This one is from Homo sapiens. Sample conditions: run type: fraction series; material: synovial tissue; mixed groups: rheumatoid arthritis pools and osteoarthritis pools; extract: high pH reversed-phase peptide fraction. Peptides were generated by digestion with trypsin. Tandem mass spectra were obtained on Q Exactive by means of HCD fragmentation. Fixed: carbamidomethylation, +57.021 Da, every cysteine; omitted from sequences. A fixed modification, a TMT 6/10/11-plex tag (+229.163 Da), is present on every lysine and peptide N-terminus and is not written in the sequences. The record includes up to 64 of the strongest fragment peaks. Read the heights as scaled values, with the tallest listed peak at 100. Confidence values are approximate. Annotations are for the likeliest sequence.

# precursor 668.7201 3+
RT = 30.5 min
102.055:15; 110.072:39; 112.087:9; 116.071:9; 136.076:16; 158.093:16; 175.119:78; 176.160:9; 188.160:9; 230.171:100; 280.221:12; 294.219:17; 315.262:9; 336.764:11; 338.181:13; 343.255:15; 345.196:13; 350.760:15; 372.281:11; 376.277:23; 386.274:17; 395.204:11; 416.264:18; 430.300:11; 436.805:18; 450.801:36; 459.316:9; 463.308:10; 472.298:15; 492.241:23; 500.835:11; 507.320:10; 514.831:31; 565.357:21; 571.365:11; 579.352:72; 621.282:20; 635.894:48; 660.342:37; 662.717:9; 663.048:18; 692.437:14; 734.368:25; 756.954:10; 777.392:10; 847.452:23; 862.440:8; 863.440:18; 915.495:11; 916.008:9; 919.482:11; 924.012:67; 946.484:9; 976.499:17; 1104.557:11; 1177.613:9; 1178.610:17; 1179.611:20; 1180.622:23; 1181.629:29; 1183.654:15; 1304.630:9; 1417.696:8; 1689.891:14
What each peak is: 175.119 (y1) | 492.241 (y4) | 621.282 (y5) | 734.368 (y6) | 847.452 (y7) | 976.499 (y8) | 1104.557 (y9) | 1304.630 (y11) | 294.219 (b1^2+) | 350.760 (b2^2+) | 386.274 (b3^2+) | 450.801 (b4^2+) | 514.831 (b5^2+) | 579.352 (b6^2+) | 635.894 (b7^2+) | 692.437 (b8^2+) | 756.954 (b9^2+) | 158.093 (y1-NH3) | 662.717 (p-H2O^3+) | 663.048 (p-NH3^3+) | 102.055 (imm. E) | 112.087 (imm. R-NH3) | 230.171 (cleaved tag)
Best match: KLAEQELIETSER [firm, 99%]
PTMs: only the fixed ones; Theoretical neutral mass: 2003.1305 Da; Error: +4.0 ppm; Share of listed intensity explained: 49%; Cleavages seen: 10 of 12; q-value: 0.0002; Residues the ladder does not order: T10-E12